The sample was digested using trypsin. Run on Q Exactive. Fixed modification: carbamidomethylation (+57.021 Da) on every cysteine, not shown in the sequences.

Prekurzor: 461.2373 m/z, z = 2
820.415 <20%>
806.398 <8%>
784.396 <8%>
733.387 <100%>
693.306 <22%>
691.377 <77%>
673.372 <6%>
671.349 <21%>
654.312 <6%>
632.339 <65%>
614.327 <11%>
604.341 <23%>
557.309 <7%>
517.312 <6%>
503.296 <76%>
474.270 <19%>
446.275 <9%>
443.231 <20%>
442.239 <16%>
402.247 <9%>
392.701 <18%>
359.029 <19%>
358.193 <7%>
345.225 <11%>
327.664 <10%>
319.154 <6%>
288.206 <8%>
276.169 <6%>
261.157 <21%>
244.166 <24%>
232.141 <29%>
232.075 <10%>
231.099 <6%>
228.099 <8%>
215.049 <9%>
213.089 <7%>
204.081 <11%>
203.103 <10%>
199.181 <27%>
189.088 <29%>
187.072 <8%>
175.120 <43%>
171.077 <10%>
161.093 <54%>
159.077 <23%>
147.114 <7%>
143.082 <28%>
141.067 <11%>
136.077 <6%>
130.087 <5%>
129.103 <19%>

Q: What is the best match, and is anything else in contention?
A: {"TSTETNLR": 0.99}

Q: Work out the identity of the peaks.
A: a2 161.093 | b2-H2O 171.077 | y1 175.120 | b2 189.088 | internal TE-CO 203.103 | internal TE-H2O 213.089 | internal TE 231.099 | y2 288.206 | y6-H2O^2 358.193 | y3 402.247 | y4 503.296 | y5-H2O 614.327 | y5 632.339 | y6 733.387 | y7 820.415

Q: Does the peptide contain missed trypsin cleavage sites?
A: None were missed.

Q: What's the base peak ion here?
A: At m/z 733.387 the ion is y6, which denotes the last 6 residues (TETNLR), charge 1+.

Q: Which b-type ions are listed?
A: b2.